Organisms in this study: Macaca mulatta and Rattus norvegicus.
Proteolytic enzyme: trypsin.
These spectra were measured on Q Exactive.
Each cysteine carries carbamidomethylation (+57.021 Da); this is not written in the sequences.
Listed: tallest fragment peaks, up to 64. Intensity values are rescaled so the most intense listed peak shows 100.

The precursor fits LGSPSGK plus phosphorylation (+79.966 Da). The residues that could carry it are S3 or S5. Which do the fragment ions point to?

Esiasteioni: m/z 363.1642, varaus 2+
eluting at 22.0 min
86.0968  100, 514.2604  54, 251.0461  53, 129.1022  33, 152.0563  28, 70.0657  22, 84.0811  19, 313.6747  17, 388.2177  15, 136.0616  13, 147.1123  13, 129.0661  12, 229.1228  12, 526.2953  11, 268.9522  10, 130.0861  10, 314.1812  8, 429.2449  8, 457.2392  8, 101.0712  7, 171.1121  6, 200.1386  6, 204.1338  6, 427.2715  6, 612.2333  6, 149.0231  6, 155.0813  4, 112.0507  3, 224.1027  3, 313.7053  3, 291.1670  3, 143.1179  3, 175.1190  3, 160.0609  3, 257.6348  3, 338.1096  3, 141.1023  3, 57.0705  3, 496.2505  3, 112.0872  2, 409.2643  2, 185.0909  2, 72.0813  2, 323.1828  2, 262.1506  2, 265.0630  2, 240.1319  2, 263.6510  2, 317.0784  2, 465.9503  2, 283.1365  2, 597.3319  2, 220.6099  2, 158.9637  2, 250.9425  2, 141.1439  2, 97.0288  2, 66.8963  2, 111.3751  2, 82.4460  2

S3 accounts for y3 at 291.1670, b3 at 338.1096 and y4 at 388.2177, which S5 cannot do. S3 is the site: LGS(ph)PSGK.

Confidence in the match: 99%
Peak identities: y1 = 147.1123 | y2 = 204.1338 | y3 = 291.1670 | y4 = 388.2177 | y6 = 612.2333 | b2 = 171.1121 | b3 = 338.1096 | y1-H2O = 129.1022 | y1-NH3 = 130.0861 | y5-H3PO4 = 457.2392 | y5-H3PO4²⁺ = 229.1228 | y6-H3PO4 = 514.2604 | y6-H3PO4²⁺ = 257.6348 | b3-H3PO4 = 240.1319 | a2 = 143.1179 | PS internal = 185.0909 | P immonium = 70.0657 | K-NH3 immonium = 84.0811 | L/I immonium = 86.0968